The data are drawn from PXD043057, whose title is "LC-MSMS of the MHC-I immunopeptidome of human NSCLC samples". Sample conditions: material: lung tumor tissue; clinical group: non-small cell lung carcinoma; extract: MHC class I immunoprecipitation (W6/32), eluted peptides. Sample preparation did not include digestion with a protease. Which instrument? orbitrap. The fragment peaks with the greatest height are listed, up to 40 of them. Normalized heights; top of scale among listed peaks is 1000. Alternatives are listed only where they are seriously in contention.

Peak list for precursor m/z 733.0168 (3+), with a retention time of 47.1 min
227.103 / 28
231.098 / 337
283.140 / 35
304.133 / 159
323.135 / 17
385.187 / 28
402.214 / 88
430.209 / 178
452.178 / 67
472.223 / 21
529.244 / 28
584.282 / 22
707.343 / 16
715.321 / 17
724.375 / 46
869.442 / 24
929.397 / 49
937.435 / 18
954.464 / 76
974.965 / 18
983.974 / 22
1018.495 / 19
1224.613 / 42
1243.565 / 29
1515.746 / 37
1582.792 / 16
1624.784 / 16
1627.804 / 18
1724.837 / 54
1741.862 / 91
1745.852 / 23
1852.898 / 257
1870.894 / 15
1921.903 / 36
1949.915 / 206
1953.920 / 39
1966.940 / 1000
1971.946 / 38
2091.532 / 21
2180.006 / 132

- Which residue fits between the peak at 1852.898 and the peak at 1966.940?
  The gap is 114.042, which matches asparagine (N), residue mass 114.043.

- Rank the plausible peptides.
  {"[Gln->pyro-Glu]-QNPEYKGEWKPRQIDNPD": 0.99}

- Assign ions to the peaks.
  227.10 internal PE, 231.10 y2, 323.14 b3, 452.18 b4, 724.38 internal PRQIDN, 869.44 b14²⁺, 929.40 b8, 937.44 y8-NH3, 954.46 y8, 974.97 b16-H2O²⁺, 983.97 b16²⁺, 1243.57 b10, 1582.79 y13, 1624.78 b13, 1745.85 y14, 1852.90 b15, 1949.92 b16-NH3, 1966.94 b16, 1971.95 y16

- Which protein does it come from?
  Calreticulin (CALR, P27797), residues 267 to 284.